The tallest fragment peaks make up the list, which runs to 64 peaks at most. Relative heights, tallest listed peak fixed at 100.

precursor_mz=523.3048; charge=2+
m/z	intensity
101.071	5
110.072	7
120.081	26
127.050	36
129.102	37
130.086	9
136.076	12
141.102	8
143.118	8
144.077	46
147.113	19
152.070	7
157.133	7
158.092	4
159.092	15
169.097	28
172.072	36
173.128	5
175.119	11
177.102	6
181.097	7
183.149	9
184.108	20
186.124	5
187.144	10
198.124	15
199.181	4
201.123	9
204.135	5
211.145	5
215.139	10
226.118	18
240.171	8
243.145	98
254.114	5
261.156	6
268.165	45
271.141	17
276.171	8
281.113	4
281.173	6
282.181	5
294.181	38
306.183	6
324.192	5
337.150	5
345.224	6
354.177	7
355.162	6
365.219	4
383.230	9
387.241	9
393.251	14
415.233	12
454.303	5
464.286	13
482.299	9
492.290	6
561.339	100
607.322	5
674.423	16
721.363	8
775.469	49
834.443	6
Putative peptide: [+57.0215]-NVTLPAVFK
Match probability: 0.85
Could also be: -
Mods: carbamidomethylation on the N-terminus; Intensity explained: 71%; Bonds covered: 8 of 8; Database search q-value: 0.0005; Source protein: Large ribosomal subunit protein uL4 (RPL4, F6VX41); Position in protein: 21-29; Protein's organism: Equus caballus
Peak labels:
mz,ion
120.081,imm F
129.102,y1-H2O
130.086,y1-NH3
141.102,internal PA-CO
144.077,a1
147.113,y1
169.097,internal PA
172.072,b1
173.128,internal VT-CO
183.149,internal LP-CO
187.144,internal TL-CO
201.123,internal VT
211.145,internal LP
215.139,internal TL
243.145,a2
254.114,b2-NH3
268.165,internal PAV
271.141,b2
276.171,y2-H2O
281.173,y5^2
282.181,internal LPA
294.181,y2
354.177,b3-H2O
355.162,b3-NH3
383.230,internal TLPA
393.251,y3
415.233,internal PAVF
464.286,y4
561.339,y5
674.423,y6
775.469,y7

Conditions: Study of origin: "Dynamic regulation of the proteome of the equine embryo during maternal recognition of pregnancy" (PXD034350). Sample species: Equus caballus. Sample conditions: material: embryo (conceptus). The sample was digested using trypsin. The measurements used Q Exactive HF as the mass spectrometer and HCD for fragmentation.